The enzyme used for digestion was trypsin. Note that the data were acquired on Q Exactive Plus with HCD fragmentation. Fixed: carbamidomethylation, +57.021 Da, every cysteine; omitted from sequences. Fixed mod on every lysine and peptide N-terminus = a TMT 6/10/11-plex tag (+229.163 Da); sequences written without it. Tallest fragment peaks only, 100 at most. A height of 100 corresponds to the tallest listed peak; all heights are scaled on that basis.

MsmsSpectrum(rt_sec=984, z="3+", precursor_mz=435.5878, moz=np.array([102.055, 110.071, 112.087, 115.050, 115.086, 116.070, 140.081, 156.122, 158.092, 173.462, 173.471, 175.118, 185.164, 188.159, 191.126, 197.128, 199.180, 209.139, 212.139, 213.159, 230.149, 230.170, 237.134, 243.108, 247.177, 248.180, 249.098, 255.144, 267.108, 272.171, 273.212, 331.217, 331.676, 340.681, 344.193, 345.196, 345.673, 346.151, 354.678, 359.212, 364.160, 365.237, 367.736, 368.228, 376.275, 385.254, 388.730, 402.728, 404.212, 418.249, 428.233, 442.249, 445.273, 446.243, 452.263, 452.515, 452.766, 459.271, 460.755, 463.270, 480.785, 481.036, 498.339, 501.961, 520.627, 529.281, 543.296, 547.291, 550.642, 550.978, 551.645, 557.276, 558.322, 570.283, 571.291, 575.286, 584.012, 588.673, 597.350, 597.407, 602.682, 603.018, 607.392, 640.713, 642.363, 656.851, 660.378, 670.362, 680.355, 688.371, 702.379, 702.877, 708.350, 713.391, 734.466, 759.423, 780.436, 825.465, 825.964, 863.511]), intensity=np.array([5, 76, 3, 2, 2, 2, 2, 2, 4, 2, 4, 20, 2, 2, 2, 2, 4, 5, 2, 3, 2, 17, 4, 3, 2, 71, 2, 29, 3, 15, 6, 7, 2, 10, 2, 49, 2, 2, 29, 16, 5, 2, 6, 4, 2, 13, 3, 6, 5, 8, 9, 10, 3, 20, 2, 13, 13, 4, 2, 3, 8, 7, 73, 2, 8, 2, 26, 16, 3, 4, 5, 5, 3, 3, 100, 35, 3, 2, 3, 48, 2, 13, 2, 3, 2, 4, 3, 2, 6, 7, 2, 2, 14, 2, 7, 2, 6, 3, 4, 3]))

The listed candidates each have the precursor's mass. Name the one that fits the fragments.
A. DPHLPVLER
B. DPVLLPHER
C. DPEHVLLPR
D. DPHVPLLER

C (DPEHVLLPR). The b and y ion matches total 5 for A, 5 for B, 16 for C and 5 for D.

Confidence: 0.99
What each peak is: 102.06 is imm(E) | 110.07 is imm(H) | 112.09 is imm(R-NH3) | 158.09 is y1-NH3 | 175.12 is y1 | 185.16 is int VL-CO | 209.14 is int HV-CO | 213.16 is int VL | 230.17 is whole tag | 237.13 is int HV | 249.10 is int EH-H2O | 255.14 is y2-NH3 | 267.11 is int EH | 272.17 is y2 | 345.20 is b1 | 345.67 is b4-H2O++ | 346.15 is int PEH-H2O | 354.68 is b4++ | 364.16 is int PEH | 367.74 is y6++ | 368.23 is y3-NH3 | 385.25 is y3 | 404.21 is b5++ | 442.25 is b2 | 460.76 is b6++ | 480.79 is y8++ | 498.34 is y4 | 543.30 is a3 | 571.29 is b3 | 597.41 is y5 | 680.36 is a4 | 708.35 is b4 | 734.47 is y6 | 863.51 is y7